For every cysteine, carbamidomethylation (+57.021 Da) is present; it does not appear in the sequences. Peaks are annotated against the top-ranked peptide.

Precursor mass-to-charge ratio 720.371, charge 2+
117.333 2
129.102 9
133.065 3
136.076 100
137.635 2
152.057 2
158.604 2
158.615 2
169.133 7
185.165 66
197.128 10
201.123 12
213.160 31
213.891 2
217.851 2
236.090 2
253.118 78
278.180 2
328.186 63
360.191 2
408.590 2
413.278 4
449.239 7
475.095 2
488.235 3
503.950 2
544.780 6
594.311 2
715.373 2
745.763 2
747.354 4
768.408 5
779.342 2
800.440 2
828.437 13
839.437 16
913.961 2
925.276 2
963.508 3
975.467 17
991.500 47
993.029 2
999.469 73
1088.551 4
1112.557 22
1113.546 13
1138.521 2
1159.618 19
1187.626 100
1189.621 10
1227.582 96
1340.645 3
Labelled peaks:
ion	m/z
y2	253.118
y4	449.239
y6	768.408
y7	839.437
y8	999.469
y9	1112.557
y10	1227.582
b2	213.160
b3	328.186
b7	828.437
b8	991.500
b9	1088.551
b9^2	544.780
b10	1187.626
b10^2	594.311
a2	185.165
a7	800.440
a8	963.508
internal PV-CO	169.133
internal PV	197.128
internal YPV	360.191
imm. Y	136.076
Best hit: VLDICARYPVYA (confidence 99%)
Modifications: only the fixed ones | Monoisotopic mass: 1438.7279 Da | Organism: Escherichia coli | Precursor neutral mass: 1438.727 Da | Stretches of unproven order: V1-L2, Y11-A12

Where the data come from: The sample is from Escherichia coli. Sample details: strain: chi1488 (minicell-producing); material: minicells (cell poles); extract: anti-GFP pull-down of MS2-GFP-bound RNA, on-bead tryptic digest. Protease used: trypsin. Instrument used: Q Exactive Plus. These are deconvoluted peaks, so an ion of higher charge, the precursor included, can appear at its 1+ m/z.